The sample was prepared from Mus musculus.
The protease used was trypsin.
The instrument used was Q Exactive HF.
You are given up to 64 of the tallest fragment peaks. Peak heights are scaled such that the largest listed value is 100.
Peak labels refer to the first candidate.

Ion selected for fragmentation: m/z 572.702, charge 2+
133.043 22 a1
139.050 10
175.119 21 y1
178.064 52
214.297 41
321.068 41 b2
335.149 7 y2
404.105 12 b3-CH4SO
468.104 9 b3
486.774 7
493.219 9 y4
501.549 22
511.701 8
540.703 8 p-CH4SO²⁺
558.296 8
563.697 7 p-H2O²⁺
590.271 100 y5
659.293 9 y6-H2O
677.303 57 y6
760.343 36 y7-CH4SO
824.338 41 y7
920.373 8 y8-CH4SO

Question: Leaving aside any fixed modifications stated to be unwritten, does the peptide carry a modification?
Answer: Yes. The peptide carries the following: carbamidomethylation on C1, carbamidomethylation on C2, oxidation on M3 and carbamidomethylation on C8.

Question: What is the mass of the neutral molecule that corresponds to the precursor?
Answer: The m/z less the proton mass (1.00728), all multiplied by 2, is 1143.389 Da.

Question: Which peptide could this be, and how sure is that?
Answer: C[Carbamidomethyl]C[Carbamidomethyl]M[Oxidation]SPGTC[Carbamidomethyl]R
Estimated probability: 99%